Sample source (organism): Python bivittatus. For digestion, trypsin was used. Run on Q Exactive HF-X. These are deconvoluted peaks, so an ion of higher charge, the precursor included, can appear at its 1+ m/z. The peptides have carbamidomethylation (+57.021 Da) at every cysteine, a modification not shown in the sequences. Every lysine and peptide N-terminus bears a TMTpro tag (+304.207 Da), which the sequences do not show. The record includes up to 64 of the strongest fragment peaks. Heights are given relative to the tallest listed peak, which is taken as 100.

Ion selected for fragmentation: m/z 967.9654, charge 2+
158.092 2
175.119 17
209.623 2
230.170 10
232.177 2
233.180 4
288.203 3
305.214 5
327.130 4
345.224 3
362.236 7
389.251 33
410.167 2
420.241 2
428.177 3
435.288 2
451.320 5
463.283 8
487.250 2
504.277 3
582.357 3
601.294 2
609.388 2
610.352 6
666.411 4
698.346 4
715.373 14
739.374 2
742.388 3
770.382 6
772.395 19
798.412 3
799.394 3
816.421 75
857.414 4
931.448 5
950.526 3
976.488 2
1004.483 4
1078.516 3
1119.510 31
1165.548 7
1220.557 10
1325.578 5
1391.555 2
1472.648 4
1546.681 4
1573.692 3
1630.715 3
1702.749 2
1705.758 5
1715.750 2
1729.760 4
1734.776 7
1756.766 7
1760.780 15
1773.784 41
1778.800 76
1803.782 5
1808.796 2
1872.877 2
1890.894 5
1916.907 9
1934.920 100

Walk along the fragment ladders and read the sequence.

The 2+ precursor ion, m/z 967.9654, has neutral mass 1933.916 Da.

Reading from the C-terminal end, the y series starts at water plus a proton (19.018):
y1 175.119: +156.101 = R
y2 288.203: +113.084 = L/I
y3 389.251: +101.048 = T
y4 504.277: +115.026 = D
y6 715.373: +211.096 = a gap (could be N + P, in either order)
y7 816.421: +101.048 = T
y8 931.448: +115.027 = D
y9 1078.516: +147.068 = F
y10 1165.548: +87.032 = S
y11 1325.578: +160.030 = C(+57.02)
y12 1472.648: +147.070 = F
y13 1573.692: +101.044 = T
Final y -> MH+: 361.23 = G with the terminal +304.21

For the b series, read from the N-terminus and start from a proton (1.007):
b1 362.236: +361.229 = G with the terminal +304.21
b2 463.283: +101.047 = T
b3 610.352: +147.069 = F
b4 770.382: +160.030 = C(+57.02)
b5 857.414: +87.032 = S
b6 1004.483: +147.069 = F
b7 1119.510: +115.027 = D
b8 1220.557: +101.047 = T
b(n) 1546.681: +326.124 = possibly Y + Y
Taking water and the last b ion from MH+ leaves 370.23 = residues left unassigned

These singly charged ions give only part of the sequence: GTFCSFDT[211.096]DTLR. Leu and Ile weigh the same, so both are written L.

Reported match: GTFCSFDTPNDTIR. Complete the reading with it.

- PN: calculated 211.096, observed 211.096
Total: 1933.916 Da calculated, 1933.916 Da from the precursor.

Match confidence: very strong
Explained peaks: 158.092 [y1-NH3+], 175.119 [y1+], 288.203 [y2+], 305.214 [intact tag], 327.130 [internal PND], 362.236 [b1+], 389.251 [y3+], 428.177 [internal DTPN], 435.288 [a2+], 463.283 [b2+], 487.250 [y4-NH3+], 504.277 [y4+], 582.357 [a3+], 601.294 [y5-NH3+], 610.352 [b3+], 698.346 [y6-NH3+], 715.373 [y6+], 742.388 [a4+], 770.382 [b4+], 798.412 [y7-H2O+], 799.394 [y7-NH3+], 816.421 [y7+], 857.414 [b5+], 931.448 [y8+], 976.488 [a6+], 1004.483 [b6+], 1078.516 [y9+], 1119.510 [b7+], 1165.548 [y10+], 1220.557 [b8+], 1325.578 [y11+], 1472.648 [y12+], 1546.681 [b11+], 1573.692 [y13+], 1630.715 [b12-NH3+], 1934.920 [parent+]